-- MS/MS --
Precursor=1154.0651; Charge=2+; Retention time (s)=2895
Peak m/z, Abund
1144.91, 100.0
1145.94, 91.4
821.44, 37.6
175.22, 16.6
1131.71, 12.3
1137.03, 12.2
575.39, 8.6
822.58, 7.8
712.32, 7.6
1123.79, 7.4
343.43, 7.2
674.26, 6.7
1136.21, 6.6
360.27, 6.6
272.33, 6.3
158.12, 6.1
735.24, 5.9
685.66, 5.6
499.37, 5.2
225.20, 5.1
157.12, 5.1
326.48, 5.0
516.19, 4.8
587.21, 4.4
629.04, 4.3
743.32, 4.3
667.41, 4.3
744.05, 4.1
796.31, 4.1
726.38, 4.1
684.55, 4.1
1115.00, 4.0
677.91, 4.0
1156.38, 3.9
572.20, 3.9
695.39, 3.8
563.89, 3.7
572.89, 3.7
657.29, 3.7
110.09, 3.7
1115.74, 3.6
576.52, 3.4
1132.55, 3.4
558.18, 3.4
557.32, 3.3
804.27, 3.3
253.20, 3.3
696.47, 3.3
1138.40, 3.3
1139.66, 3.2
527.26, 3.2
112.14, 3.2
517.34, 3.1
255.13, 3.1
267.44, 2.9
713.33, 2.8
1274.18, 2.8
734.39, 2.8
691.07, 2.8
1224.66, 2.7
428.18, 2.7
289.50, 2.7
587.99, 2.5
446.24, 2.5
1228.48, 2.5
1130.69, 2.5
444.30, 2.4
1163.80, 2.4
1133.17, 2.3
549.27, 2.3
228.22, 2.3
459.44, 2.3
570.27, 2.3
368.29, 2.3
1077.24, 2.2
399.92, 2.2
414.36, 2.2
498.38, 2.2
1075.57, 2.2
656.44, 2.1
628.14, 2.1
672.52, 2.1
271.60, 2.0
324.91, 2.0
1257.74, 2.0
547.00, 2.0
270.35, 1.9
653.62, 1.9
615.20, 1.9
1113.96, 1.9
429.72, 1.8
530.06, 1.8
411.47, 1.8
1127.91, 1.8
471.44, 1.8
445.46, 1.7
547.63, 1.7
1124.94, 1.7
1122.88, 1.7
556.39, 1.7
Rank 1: RLTGFHETSNINDFSAGVANR with an M+1 precursor - tentative; RLTGFHETSN(deam)INDFSAGVANR - tentative
Protein match: Glutamine synthetase (Glul, P15105)
Precursor neutral mass: 2306.116 Da (M+1 peak)
Peaks accounted for (top candidate): precursor-18^2+ (1144.91); y8 (821.44); y1 (175.22); b5 (575.39); y8 isotope (822.58); b6 (712.32); y7 (674.26); y3 (360.27); y1-17 (158.12); y1-18 (157.12); y5 (516.19); y6 (587.21); b6-17 (695.39); y7-17 (657.29); imm(H) (110.09); b5 isotope (576.52); b5-17 (558.18); b5-18 (557.32); b2-17 (253.20); b6 isotope (713.33); b4 (428.18); y4 (459.44); y6-17 (570.27)

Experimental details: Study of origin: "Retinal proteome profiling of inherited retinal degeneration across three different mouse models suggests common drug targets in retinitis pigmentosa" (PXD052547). In terms of species, the sample is from Mus musculus. The study profiles the retinal proteome of three inherited retinal degeneration mouse models (rd10, RhoP23H/WT and Rpe65 knockout) against age- and sex-matched wild-type mice to find shared disease pathways and drug targets in retinitis pigmentosa. Cohorts were raised at two institutions and measured in three facilities with data-dependent or data-independent acquisition. The runs here are P23H heterozygous retinas from one data-dependent acquisition cohort. Conditions of this sample: material: retina; genotype: RhoP23H/WT heterozygous; health: retinitis pigmentosa model (autosomal dominant). The protease here was trypsin. These are HCD spectra acquired on Orbitrap Fusion Lumos. Fragment m/z values are accurate only to about 0.5.